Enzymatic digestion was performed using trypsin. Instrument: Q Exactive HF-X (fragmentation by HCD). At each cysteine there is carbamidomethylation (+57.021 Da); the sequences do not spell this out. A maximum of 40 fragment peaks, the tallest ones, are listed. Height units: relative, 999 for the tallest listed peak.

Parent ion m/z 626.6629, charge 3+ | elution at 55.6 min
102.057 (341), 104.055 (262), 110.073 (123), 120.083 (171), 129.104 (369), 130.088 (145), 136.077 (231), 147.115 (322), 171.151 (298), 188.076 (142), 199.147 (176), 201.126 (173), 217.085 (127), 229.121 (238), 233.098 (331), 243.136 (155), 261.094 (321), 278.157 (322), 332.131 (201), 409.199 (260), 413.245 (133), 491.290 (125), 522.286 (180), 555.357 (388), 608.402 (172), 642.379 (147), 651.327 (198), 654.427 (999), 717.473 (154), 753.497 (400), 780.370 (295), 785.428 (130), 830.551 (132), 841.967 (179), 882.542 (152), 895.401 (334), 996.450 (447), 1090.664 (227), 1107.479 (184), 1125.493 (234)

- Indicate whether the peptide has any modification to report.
  The answer is no.

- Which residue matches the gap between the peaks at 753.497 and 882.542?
  The peaks are 129.045 apart, matching glutamate (E) with residue mass 129.043.

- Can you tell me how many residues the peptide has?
  Its length is 16 residues.

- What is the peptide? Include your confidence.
  - KLIEAVVETDEELMMK | fairly confident

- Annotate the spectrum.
  y1 at 147.115, y2 at 278.157, y3 at 409.199, y4 at 522.286, y5 at 651.327, y6 at 780.370, y7 at 895.401, y8 at 996.450, y9 at 1125.493, b5 at 555.357, b6 at 654.427, b7 at 753.497, b8 at 882.542, y1-H2O at 129.104, y1-NH3 at 130.088, y9-H2O at 1107.479, VV-CO internal at 171.151, VV internal at 199.147, VE-CO internal at 201.126, TD internal at 217.085, VE internal at 229.121, IE internal at 243.136, IEAV internal at 413.245, imm(E) at 102.057, imm(M) at 104.055